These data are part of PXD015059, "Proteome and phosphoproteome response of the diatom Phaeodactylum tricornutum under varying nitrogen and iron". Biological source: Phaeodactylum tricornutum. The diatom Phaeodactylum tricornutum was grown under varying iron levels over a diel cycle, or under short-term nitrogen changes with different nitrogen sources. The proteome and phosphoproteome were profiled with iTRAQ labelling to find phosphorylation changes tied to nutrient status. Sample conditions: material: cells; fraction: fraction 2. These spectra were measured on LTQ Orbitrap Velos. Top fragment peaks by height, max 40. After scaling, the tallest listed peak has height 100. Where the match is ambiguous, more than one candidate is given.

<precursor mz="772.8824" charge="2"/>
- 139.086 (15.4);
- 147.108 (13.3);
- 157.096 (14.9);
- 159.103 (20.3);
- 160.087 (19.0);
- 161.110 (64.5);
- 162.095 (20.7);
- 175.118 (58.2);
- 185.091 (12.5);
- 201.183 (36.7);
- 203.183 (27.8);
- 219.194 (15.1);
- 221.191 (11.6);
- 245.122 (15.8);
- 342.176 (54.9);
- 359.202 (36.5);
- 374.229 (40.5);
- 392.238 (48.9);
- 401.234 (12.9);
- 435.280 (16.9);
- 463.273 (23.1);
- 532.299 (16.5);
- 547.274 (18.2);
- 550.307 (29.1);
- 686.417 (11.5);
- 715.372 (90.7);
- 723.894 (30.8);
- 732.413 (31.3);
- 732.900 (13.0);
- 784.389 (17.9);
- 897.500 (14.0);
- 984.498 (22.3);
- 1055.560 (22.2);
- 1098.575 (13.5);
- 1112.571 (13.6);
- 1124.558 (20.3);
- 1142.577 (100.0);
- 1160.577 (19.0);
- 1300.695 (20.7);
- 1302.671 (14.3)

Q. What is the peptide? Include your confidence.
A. (itraq8)-SASIS(ph)PASTPSR
ID confidence: almost certain, 99%

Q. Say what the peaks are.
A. 175.118 (y1) | 359.202 (y3) | 547.274 (y5) | 715.372 (y7) | 392.238 (b1) | 463.273 (b2) | 550.307 (b3) | 245.122 (y2-NH3) | 342.176 (y3-NH3) | 784.389 (y8-H3PO4) | 897.500 (y9-H3PO4) | 984.498 (y10-H3PO4) | 1055.560 (y11-H3PO4) | 532.299 (b3-H2O) | 732.413 (b5-H3PO4) | 435.280 (a2) | 723.894 (p-H3PO4++) | 157.096 (int. PS-CO) | 185.091 (int. PS)

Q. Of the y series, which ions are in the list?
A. y1, y3, y5 and y7.

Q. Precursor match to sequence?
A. theoretical_mz=772.8848; error=-3.1 ppm.